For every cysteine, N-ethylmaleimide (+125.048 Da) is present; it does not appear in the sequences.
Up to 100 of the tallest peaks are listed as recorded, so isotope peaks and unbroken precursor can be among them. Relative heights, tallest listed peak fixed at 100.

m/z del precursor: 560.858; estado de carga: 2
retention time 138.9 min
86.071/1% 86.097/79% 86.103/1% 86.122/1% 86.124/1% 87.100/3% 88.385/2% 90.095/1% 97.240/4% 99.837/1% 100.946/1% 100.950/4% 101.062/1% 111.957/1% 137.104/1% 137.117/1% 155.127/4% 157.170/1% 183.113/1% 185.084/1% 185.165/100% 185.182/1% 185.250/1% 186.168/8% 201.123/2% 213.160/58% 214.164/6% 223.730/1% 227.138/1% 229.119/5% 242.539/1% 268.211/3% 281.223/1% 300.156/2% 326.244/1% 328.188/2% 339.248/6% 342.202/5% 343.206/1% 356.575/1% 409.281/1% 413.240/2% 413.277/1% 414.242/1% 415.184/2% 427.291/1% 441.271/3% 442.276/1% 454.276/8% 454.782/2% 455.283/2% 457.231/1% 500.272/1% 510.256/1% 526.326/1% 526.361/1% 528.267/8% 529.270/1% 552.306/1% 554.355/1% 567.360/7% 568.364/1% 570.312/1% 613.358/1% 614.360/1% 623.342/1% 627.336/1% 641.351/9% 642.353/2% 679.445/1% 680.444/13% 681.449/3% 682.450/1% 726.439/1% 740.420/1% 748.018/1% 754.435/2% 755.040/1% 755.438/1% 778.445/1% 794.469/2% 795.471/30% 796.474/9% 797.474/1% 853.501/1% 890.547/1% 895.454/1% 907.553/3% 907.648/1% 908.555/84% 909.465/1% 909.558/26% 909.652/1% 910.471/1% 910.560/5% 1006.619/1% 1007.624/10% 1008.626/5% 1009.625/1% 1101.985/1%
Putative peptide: IVIDLIDAIK(+8)
How sure: very high, 99%
Runners-up: nothing close
Mods: a heavy SILAC label on K10
Theoretical neutral mass: 1119.6995 Da
Share of listed intensity explained: 87%
Bonds covered: 9 of 9
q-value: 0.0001
Order not fixed by the main ion series: none
Annotation: L/I immonium (86.097), y1-H2O (137.117), y1 (155.127), a2 (185.165), a2 13C (186.168), internal ID-CO (201.123), b2 (213.160), b2 13C (214.164), internal ID (229.119), y2 (268.211), internal IDA (300.156), b3 (326.244), internal VID (328.188), y3 (339.248), internal IDL (342.202), internal IDL 13C (343.206), internal LIDA (413.240), a4 (413.277), internal LIDA 13C (414.242), b4 (441.271), b4 13C (442.276), y4 (454.276), internal IDLI (455.283), internal DLID (457.231), a5 (526.361), b5 (554.355), y5 (567.360), y5 13C (568.364), y6 (680.444), y6 13C (681.449), y6 13C2 (682.450), y7-NH3 (778.445), y7 (795.471), y7 13C (796.474), y7 13C2 (797.474), b8 (853.501), y8-H2O (890.547), y8 (908.555), y8 13C (909.558), y8 13C2 (910.560), y9 (1007.624), y9 13C (1008.626), y9 13C2 (1009.625)

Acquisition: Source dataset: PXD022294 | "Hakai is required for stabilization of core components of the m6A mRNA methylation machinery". Species: Drosophila melanogaster. Conditions of this sample: strain: S2R+; material: cells; silac mix: Hakai knockdown (heavy) vs lacZ control knockdown (light), forward. Proteins were subjected to digestion with trypsin. Acquired on Q Exactive Plus with HCD.